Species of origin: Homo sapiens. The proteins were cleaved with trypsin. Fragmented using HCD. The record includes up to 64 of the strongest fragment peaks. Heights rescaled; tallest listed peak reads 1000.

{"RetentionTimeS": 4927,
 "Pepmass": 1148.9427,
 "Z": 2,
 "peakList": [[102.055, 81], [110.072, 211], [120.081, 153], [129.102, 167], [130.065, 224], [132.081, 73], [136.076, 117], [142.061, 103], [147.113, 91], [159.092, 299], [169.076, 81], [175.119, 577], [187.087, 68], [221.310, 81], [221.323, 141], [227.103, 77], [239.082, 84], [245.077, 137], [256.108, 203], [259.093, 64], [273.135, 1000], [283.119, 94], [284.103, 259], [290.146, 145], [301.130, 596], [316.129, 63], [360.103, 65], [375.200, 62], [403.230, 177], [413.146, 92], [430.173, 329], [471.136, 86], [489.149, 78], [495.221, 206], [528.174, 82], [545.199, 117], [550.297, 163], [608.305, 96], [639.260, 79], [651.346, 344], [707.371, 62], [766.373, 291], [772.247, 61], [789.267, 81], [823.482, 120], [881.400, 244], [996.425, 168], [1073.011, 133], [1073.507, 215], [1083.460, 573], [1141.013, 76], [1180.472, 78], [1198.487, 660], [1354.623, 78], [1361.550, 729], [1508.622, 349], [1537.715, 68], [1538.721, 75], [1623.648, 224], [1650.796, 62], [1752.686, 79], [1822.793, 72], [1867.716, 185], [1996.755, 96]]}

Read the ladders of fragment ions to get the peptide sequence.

The precursor appears at m/z 1148.9427 with charge 2+; its neutral mass is 2295.871 Da.

y series, C-terminal end first, starting from the mass of water plus a proton (19.018):
y1 175.119: +156.101 = R
y2 290.146: +115.027 = D
y3 403.230: +113.084 = L/I
y4 550.297: +147.067 = F
y5 651.346: +101.049 = T
y6 766.373: +115.027 = D
y7 881.400: +115.027 = D
y8 996.425: +115.025 = D
y9 1083.460: +87.035 = S
y10 1198.487: +115.027 = D
y11 1361.550: +163.063 = Y
y12 1508.622: +147.072 = F
y13 1623.648: +115.026 = D
y14 1752.686: +129.038 = E
y15 1867.716: +115.030 = D
y16 1996.755: +129.039 = E
Gap from the last y ion to MH+: 300.12 = a gap that could be H + Y, or N + W

b series, read from the N-terminus, beginning at a proton (1.007):
b2 301.130: +300.123 = a gap that could be H + Y, or N + W
b3 430.173: +129.043 = E
b4 545.199: +115.026 = D
b6 789.267: +244.068 = a gap that could be D + E

The steps fix <gap 300.123>EDEDFYDSDDDTFLDR, where a mass stands for residues that they leave open. Any L could be I.

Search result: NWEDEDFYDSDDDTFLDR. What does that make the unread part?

- NW: calculated 300.122, observed 300.123
Peptide mass: 2295.872 Da (calculated).

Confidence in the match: 0.99
Ions assigned:
  175.119 y1
  290.146 y2
  403.230 y3
  550.297 y4
  651.346 y5
  766.373 y6
  881.400 y7
  996.425 y8
  1083.460 y9
  1198.487 y10
  1361.550 y11
  1508.622 y12
  1623.648 y13
  1752.686 y14
  1867.716 y15
  1996.755 y16
  301.130 b2
  430.173 b3
  545.199 b4
  789.267 b6
  1180.472 y10-H2O
  283.119 b2-H2O
  284.103 b2-NH3
  413.146 b3-NH3
  528.174 b4-NH3
  772.247 b6-NH3
  273.135 a2
  245.077 int ED
  316.129 int WE
  360.103 int DED
  489.149 int EDED
  102.055 imm(E)
  120.081 imm(F)
  136.076 imm(Y)
  159.092 imm(W)